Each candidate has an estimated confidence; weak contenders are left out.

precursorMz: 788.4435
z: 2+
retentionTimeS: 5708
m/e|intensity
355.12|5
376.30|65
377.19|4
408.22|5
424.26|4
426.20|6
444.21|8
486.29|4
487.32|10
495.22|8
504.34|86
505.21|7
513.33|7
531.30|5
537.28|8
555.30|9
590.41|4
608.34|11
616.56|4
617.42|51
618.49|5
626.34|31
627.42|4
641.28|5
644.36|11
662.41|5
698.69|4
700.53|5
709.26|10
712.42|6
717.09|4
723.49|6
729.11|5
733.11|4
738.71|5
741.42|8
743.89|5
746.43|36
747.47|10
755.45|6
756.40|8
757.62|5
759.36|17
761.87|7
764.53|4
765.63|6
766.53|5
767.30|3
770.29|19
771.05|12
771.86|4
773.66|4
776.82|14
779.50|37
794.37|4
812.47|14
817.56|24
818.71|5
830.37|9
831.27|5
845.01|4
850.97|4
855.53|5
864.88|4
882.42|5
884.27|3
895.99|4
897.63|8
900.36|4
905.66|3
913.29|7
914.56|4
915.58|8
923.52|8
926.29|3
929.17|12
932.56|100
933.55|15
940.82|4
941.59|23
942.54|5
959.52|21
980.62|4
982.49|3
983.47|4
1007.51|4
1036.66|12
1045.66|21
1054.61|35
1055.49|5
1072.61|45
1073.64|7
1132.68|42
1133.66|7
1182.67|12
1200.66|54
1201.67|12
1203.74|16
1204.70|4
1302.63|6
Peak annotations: y1 +K[TMT6plex] = 376.30, y2 +Q = 504.34, y3 +L = 617.42, y4 +E = 746.43, y5 +A = 817.56, y6 +D = 932.56, y7 +I = 1045.66, y8 +S = 1132.68, y9 +A = 1203.74, b5 = 444.21, b6 +S = 531.30, b7 +I = 644.36, b8 +D = 759.36, b9 +A = 830.37, b10 +E = 959.52, b11 +L = 1072.61, b12 +Q = 1200.66, y2-NH3 = 487.32, y6-H2O = 914.56, y6-NH3 = 915.58, b5-H2O = 426.20, b6-H2O = 513.33, b7-H2O = 626.34, b8-H2O = 741.42, b9-H2O = 812.47, b10-H2O = 941.59, b11-H2O = 1054.61, b12-H2O = 1182.67, parent-H2O++ = 779.50, y1 isotope = 377.19, y2 isotope = 505.21, y3 isotope = 618.49, b7-H2O isotope = 627.42, y4 isotope = 747.47, y5 isotope = 818.71, b9 isotope = 831.27, y6 isotope = 933.55, b10-H2O isotope = 942.54, b11-H2O isotope = 1055.49, b11 isotope = 1073.64, y8 isotope = 1133.66, b12 isotope = 1201.67, y9 isotope = 1204.70
Likeliest peptide: SATLASIDAELQK[TMT6plex] (confident, 99%)
Calculated mass: 1574.8718 Da
Error: +0.4 ppm
Backbone bonds with an ion: 9 of 12
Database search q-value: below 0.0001
Taxon: Homo sapiens
Measured neutral mass: 1574.872 Da

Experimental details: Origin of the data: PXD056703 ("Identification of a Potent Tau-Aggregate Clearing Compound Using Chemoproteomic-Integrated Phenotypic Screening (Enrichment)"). Sample from Homo sapiens. Experimental condition: strain: SH-SY5Y; material: cell lysate; extract: streptavidin enrichment of probe-labelled proteins. Proteolysis was carried out with trypsin. The peptide ions were fragmented by CID; the mass spectrometer was Orbitrap Fusion Lumos. Fragments were measured at unit resolution, so match them within 0.5 m/z.